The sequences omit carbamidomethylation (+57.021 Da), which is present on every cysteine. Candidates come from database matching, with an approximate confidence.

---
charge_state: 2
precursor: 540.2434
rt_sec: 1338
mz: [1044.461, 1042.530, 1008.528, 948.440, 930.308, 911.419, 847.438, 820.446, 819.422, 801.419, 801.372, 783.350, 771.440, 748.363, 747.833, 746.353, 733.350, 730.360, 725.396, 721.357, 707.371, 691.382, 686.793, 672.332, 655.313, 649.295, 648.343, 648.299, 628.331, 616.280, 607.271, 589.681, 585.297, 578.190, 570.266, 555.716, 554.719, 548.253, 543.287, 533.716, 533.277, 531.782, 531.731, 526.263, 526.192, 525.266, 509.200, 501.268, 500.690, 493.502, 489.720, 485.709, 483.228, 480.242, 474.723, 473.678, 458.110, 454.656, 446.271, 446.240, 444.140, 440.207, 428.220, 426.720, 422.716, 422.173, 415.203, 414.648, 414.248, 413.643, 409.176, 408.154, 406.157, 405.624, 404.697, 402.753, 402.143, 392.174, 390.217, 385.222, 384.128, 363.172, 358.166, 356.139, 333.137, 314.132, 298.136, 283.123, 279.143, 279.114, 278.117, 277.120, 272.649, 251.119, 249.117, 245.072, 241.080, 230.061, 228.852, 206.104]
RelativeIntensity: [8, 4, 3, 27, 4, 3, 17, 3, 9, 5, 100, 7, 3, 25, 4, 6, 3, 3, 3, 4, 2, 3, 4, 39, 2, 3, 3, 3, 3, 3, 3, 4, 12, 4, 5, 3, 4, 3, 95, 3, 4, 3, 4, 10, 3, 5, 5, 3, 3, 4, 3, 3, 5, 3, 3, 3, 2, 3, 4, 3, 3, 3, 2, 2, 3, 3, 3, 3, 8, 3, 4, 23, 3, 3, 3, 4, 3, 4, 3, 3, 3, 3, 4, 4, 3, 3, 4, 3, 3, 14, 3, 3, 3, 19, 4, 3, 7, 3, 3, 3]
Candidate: MFEEPAEAR - 99%
Mods: none
Formula: C46H70N12O16S
Share of listed intensity explained: 52%
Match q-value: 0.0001
Source protein: Small coiled-coil domain protein (CCNA_03403, A0A0H3CC79)
Protein positions: 1-9
Species: Caulobacter vibrioides
Neutral mass: 1078.472 Da
Explained peaks:
mz,ion
251.119,a2
277.120,FE internal
279.114,b2
298.136,EPA internal
358.166,y3-NH3
406.157,FEE internal
408.154,b3
428.220,y4-H2O
446.240,y4
474.723,y8(2+)
526.263,y5-NH3
531.731,prec-NH3(2+)
543.287,y5
655.313,y6-NH3
672.332,y6
783.350,y7-H2O
801.372,y7
948.440,y8

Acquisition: organism=Caulobacter vibrioides NA1000. Experimental condition: strain: NA1000; medium: PYE. The sample was digested using trypsin. The spectra were recorded on timsTOF Pro.